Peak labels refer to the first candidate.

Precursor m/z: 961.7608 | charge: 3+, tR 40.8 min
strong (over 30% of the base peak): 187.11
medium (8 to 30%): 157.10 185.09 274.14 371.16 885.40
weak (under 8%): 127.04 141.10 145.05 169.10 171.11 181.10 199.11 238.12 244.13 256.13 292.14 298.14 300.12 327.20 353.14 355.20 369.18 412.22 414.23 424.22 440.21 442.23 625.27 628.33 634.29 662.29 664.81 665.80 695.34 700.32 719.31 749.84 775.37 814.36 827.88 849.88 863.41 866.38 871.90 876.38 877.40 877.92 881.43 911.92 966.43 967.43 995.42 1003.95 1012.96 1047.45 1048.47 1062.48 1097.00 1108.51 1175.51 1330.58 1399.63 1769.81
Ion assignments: none
First choice: none found

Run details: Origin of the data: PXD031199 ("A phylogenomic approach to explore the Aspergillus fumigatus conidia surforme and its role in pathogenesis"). Experimental condition: material: conidial surface peptides (trypsin shaving); medium: potato dextrose agar. Protease: trypsin. Acquired on Q Exactive HF.